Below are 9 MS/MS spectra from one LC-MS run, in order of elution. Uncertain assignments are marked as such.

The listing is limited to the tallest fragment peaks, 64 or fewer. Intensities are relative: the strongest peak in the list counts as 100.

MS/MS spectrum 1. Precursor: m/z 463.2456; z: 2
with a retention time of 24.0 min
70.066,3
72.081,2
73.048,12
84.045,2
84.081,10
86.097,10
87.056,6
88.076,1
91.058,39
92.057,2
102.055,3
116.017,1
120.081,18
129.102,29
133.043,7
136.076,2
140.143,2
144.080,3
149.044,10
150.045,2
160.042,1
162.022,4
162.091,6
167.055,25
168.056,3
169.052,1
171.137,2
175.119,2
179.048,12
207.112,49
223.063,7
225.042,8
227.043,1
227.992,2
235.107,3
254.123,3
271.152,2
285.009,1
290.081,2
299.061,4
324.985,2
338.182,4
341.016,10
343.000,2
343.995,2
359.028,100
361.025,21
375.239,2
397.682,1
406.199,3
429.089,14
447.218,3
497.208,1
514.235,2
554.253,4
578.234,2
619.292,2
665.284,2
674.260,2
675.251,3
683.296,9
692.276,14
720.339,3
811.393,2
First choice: IKESEYR selected as M+1
Estimated confidence: moderate
Peaks accounted for:
Imm-E-H2O 84.05
Imm-K-NH3 84.08
Imm-L/I 86.10
Imm-E 102.06
Imm-Y 136.08
y1 175.12
y2 338.18
y6-NH3++ 397.68
y6++ 406.20
y4 554.25
y5-H2O 665.28
y5 683.30
y6 811.39

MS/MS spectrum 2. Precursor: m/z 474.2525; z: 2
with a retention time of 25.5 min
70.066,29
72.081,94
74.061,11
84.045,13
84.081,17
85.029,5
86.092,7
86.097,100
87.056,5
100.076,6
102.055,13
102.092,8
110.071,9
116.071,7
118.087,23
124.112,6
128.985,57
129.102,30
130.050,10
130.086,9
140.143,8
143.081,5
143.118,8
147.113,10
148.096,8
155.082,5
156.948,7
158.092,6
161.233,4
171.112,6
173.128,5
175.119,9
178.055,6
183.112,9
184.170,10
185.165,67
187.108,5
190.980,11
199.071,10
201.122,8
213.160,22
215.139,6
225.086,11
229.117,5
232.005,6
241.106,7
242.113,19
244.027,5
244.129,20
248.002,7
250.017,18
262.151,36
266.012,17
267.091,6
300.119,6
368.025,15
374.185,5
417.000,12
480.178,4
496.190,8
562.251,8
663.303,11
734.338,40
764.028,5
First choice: VIATANDSR selected as M+1
Estimated confidence: very high
Peaks accounted for:
Imm-V 72.08
Imm-T 74.06
Imm-L/I 86.10
Imm-N 87.06
y1-NH3 158.09
y1 175.12
a2 185.17
b2 213.16
internal-ATA 244.13
y2 262.15
y5 562.25
y6 663.30
y7 734.34

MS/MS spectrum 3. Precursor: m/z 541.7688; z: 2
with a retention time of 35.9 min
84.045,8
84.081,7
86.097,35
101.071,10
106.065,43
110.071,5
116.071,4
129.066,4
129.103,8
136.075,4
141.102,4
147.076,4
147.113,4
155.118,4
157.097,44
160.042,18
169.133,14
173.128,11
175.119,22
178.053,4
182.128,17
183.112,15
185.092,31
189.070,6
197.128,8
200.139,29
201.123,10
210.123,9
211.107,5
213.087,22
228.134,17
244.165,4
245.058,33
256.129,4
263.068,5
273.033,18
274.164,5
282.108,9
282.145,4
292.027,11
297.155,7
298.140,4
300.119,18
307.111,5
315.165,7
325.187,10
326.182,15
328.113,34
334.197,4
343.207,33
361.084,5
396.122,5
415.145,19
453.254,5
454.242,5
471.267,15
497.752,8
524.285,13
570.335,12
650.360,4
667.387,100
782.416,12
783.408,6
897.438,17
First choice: SPDDPVQPAR selected as M+1
Estimated confidence: very high
Peaks accounted for:
Imm-Q-NH3 84.05
Imm-Q 101.07
a2 157.10
internal-PV-CO 169.13
y1 175.12
b2 185.09
internal-PV 197.13
internal-VQ-CO 200.14
internal-PD 213.09
internal-VQ 228.13
b3-H2O 282.11
internal-QPA 297.16
b3 300.12
internal-PVQ 325.19
y3-NH3 326.18
internal-PDD 328.11
y6++ 334.20
y3 343.21
b4 415.15
y4-H2O 453.25
y4-NH3 454.24
y4 471.27
y9++ 497.75
y5 570.34
y6-NH3 650.36
y6 667.39
y7 782.42
y8 897.44

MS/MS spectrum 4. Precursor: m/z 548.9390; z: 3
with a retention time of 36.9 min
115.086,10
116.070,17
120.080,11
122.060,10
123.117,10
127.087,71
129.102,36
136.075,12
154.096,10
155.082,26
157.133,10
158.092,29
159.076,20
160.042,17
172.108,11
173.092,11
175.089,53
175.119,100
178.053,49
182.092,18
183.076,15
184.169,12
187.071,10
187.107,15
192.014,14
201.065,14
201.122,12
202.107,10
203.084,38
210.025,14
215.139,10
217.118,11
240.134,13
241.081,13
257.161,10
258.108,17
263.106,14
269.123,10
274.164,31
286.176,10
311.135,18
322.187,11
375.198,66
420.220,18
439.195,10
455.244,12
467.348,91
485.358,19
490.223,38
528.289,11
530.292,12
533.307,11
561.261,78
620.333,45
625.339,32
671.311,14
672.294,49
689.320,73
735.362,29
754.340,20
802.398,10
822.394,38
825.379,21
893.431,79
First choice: QAQEKADALQADAER selected as M+1
Estimated confidence: high
Peaks accounted for:
y1-NH3 158.09
a2 172.11
y1 175.12
b2-H2O 182.09
b2-NH3 183.08
internal-ADA 258.11
b3-NH3 311.14
y3 375.20
b4-H2O 439.20
y4 490.22
y5 561.26
y6-H2O 671.31
y6-NH3 672.29
y6 689.32
b7-NH3 754.34
y7 802.40
b8-NH3 825.38

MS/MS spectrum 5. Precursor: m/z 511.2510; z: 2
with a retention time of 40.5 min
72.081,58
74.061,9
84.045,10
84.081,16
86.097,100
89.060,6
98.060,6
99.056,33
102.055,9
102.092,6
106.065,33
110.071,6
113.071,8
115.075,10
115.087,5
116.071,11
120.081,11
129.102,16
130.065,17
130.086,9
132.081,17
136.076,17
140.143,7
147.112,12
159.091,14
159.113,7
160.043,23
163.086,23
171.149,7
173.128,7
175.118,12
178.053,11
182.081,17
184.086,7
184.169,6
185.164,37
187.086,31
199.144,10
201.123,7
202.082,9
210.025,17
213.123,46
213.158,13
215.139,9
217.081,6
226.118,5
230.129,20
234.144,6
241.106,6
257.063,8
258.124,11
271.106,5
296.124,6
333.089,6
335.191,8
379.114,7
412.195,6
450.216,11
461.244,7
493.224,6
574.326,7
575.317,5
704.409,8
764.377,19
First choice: AWSNIDTSK
Estimated confidence: moderate
Peaks accounted for:
Imm-T 74.06
Imm-K-NH3 84.08
Imm-L/I 86.10
y1-H2O 129.10
y1-NH3 130.09
y1 147.11
Imm-W 159.09
a2 230.13
y2 234.14
b2 258.12
y3 335.19
y4 450.22
y7 764.38

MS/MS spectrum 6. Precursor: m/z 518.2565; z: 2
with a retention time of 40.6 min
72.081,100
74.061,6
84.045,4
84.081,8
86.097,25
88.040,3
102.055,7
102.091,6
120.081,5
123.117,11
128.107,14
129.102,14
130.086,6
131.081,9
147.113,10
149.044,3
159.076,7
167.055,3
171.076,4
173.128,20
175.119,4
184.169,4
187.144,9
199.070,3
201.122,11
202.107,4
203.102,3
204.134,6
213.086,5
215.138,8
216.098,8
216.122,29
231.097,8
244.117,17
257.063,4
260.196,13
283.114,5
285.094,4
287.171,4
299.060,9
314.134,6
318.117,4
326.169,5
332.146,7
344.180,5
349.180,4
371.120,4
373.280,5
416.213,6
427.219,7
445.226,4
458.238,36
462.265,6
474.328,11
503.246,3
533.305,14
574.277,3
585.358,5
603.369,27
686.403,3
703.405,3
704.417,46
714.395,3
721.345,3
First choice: ESDGLALSSR selected as M+1
Estimated confidence: moderate
Peaks accounted for:
Imm-E-H2O 84.05
Imm-L/I 86.10
Imm-D 88.04
a1 102.06
y1 175.12
b2-H2O 199.07
y3 349.18
b4-H2O 371.12
y4 462.27
y5 533.31
y7 703.41

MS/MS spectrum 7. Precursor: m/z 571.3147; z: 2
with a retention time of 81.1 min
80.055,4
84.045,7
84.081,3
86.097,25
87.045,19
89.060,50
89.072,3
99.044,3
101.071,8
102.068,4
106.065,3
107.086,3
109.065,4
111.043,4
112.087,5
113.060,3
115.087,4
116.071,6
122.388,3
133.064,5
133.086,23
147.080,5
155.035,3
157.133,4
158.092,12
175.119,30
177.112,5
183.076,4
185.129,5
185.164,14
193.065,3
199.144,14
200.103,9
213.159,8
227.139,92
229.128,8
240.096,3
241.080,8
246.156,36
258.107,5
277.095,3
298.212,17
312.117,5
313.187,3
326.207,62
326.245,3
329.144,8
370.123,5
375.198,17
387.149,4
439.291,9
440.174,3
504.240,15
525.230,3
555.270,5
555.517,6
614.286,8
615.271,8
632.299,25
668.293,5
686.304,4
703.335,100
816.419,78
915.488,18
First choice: [Formyl]-VVVLAQEEAR
Estimated confidence: high
Peaks accounted for:
Imm-E-H2O 84.05
Imm-L/I 86.10
Imm-Q 101.07
Imm-R-NH3 112.09
internal-LA-CO 157.13
y1-NH3 158.09
y1 175.12
internal-LA 185.13
internal-VL-CO 185.16
a2 199.14
internal-AQ 200.10
internal-VL 213.16
b2 227.14
y2-NH3 229.13
internal-QE-H2O 240.10
y2 246.16
internal-QE 258.11
a3 298.21
internal-LAQ 313.19
b3 326.21
internal-AQE 329.14
y3 375.20
internal-QEE 387.15
b4 439.29
y4 504.24
y5-H2O 614.29
y5-NH3 615.27
y5 632.30
y6-NH3 686.30
y6 703.34
y7 816.42
y8 915.49

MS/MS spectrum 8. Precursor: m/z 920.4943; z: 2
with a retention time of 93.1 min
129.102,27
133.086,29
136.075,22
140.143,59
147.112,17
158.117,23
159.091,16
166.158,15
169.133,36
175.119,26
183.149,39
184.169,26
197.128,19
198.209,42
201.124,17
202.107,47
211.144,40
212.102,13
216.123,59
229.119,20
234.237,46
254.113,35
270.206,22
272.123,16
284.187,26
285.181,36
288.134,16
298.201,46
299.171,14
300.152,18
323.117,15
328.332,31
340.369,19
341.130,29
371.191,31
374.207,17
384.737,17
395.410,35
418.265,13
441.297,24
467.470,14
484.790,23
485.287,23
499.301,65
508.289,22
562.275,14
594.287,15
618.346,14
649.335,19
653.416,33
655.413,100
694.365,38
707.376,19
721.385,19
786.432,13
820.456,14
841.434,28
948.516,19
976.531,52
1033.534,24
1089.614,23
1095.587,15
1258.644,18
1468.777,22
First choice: SSPVPLYFQVAQVFEK selected as M+1
Estimated confidence: high
Peaks accounted for:
y1-H2O 129.10
Imm-Y 136.08
y1 147.11
b3-H2O 254.11
b3 272.12
b4 371.19
y6 721.39
y7 820.46
y8 948.52
y9 1095.59
y10 1258.64
y12 1468.78

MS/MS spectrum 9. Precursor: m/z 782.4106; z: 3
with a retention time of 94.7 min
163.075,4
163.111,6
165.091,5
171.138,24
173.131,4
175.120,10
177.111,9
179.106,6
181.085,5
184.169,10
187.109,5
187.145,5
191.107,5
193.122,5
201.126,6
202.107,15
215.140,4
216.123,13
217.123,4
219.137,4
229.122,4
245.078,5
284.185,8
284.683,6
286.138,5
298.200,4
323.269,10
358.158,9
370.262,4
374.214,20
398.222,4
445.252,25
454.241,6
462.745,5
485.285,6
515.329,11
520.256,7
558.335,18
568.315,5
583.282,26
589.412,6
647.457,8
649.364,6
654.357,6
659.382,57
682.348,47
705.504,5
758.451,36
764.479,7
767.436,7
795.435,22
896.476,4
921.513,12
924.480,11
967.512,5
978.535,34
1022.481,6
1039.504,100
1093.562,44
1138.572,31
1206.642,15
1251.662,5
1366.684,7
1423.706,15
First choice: RAPEEVLEDVIDGYVTIAGAAR selected as M+1
Estimated confidence: very high
Peaks accounted for:
y1 175.12
internal-TI-CO 187.15
internal-TI 215.14
internal-ED 245.08
internal-IDG 286.14
internal-EEV 358.16
y4 374.21
b7++ 398.22
y5 445.25
b4 454.24
b8++ 462.75
b9++ 520.26
y6 558.34
b5 583.28
a6 654.36
y7 659.38
b6 682.35
y8 758.45
a7 767.44
b7 795.44
y9 921.51
b8 924.48
y10 978.54
b9-NH3 1022.48
b9 1039.50
y11 1093.56
b10 1138.57
y12 1206.64
b11 1251.66
b12 1366.68
b13 1423.71

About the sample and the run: The specimen is from Mycolicibacterium smegmatis MC2 155. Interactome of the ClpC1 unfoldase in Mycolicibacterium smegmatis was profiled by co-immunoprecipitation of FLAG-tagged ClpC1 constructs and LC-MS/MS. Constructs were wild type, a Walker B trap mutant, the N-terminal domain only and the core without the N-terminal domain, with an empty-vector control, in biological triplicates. Recorded for this sample: strain: MC2155; treatment: anti-FLAG co-immunoprecipitation. Digestion was done with trypsin. Tandem mass spectra were obtained on Q Exactive.